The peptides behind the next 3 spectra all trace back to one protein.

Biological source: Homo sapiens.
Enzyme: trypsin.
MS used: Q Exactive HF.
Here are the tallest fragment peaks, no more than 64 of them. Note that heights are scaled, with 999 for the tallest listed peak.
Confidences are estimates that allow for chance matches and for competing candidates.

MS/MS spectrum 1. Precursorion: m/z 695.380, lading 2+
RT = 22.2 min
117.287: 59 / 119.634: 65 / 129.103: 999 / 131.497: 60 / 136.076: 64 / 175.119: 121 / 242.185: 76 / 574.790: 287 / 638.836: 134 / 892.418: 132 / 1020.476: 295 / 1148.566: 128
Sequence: LKKQEMETQVR - near certain
Ion assignments:
y1+	175.119
b2+	242.185
y9++	574.790
y10++	638.836
y7+	892.418
y8+	1020.476
y9+	1148.566

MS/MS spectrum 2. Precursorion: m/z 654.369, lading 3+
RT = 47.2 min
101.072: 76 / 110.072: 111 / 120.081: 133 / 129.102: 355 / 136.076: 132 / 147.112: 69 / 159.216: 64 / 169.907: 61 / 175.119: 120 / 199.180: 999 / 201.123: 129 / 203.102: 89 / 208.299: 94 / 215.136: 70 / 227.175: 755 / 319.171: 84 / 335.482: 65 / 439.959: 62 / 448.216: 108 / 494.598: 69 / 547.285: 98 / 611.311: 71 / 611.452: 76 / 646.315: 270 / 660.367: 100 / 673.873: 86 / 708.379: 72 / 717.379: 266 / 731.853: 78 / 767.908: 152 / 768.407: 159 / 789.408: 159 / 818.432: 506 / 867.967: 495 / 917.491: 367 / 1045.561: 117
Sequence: LLVTTSTSLQKEIVESGR - near certain
Ion assignments:
Q immonium	101.072
y1+	175.119
a2+	199.180
int VT	201.123
int TT	203.102
b2+	227.175
y3+	319.171
y4+	448.216
y5+	547.285
y6+	660.367
y12++	673.873
y13-H2O++	708.379
y13++	717.379
y14++	767.908
y14++ M+1	768.407
y7+	789.408
y15++	818.432
y16++	867.967
y8+	917.491
y9+	1045.561

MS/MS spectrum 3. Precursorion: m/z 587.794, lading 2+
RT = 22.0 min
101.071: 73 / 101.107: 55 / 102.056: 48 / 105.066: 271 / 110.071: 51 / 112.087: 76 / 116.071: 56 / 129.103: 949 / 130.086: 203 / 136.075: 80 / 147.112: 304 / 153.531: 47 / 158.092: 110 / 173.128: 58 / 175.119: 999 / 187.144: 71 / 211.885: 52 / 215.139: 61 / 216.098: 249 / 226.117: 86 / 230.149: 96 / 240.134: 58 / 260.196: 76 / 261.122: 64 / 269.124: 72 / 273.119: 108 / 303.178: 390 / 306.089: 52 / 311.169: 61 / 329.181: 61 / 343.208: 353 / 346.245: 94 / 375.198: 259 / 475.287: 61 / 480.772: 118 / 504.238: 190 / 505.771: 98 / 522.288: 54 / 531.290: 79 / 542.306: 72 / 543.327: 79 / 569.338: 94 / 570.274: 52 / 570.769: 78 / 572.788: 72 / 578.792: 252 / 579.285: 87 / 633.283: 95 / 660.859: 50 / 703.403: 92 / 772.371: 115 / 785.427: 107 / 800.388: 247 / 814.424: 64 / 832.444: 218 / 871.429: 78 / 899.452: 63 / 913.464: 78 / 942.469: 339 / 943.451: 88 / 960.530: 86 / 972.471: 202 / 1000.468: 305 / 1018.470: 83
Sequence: SQGLREEAER - near certain
Ion assignments:
Q immonium	101.071
E immonium	102.056
R-NH3 immonium	112.087
y1-NH3+	158.092
y1+	175.119
b2+	216.098
b3+	273.119
y3+	375.198
y4+	504.238
b5+	542.306
precursor-H2O++	578.792
precursor-NH3++	579.285
y5+	633.283
b7+	800.388
b8+	871.429
y8-NH3+	942.469
a9+	972.471
b9+	1000.468

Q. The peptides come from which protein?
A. Huntingtin-interacting protein 1-related protein (HIP1R, O75146).

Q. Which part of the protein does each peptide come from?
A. SQGLREEAER (429-438), LLVTTSTSLQKEIVESGR (836-853), LKKQEMETQVR (976-986).

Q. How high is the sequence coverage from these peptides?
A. Sequence coverage: 39/1068 residues, 4%.